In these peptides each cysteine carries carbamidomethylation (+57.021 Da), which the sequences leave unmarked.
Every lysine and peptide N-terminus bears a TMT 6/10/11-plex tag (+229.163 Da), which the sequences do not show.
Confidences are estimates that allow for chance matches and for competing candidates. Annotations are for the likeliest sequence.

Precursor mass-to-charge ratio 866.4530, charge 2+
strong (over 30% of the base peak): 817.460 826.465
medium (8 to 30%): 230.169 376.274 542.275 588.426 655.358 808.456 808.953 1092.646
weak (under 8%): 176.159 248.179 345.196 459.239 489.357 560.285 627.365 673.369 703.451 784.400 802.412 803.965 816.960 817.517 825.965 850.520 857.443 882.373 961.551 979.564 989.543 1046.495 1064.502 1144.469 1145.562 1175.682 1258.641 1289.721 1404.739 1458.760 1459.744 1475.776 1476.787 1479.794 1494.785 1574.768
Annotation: 230.169 [tag ion] | 345.196 [b(1)] | 376.274 [y(1)] | 459.239 [b(2)] | 489.357 [y(2)] | 542.275 [b(3)-H3PO4] | 588.426 [y(3)] | 655.358 [b(4)-H3PO4] | 703.451 [y(4)] | 784.400 [b(5)-H3PO4] | 817.460 [precursor-H3PO4++] | 850.520 [y(5)] | 857.443 [precursor-H2O++] | 882.373 [b(5)] | 961.551 [y(6)-H2O] | 979.564 [y(6)] | 1046.495 [b(7)-H3PO4] | 1092.646 [y(7)] | 1144.469 [b(7)] | 1145.562 [b(8)-H3PO4] | 1175.682 [y(8)-H3PO4] | 1258.641 [b(9)-H3PO4] | 1289.721 [y(9)-H3PO4]
Peptide candidates:
1. DNT(+79.97)IEFDVLK [99%]
Formula: C69[13C]8H125N14[15N]2O26P; Mass error: +1.0 ppm; Cleavages seen: 9 of 9; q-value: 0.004; Observed mass: 1730.891 Da; Cleavage: one end was not made by the enzyme; Residues the ladder does not order: none

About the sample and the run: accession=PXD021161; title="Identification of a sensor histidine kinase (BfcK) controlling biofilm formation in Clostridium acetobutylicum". The material is from Clostridium acetobutylicum. Phosphoproteomic comparison of Clostridium acetobutylicum strains, including a histidine kinase (bfcK) disruptant that loses biofilm formation, grown in P2 medium. Cells were sampled at 12 h (exponential) and 36 h (solventogenesis) and analysed by TMT-labelled proteomics and phosphoproteomics. Proteolytic enzyme: trypsin. Instrument and fragmentation method: Q Exactive, HCD.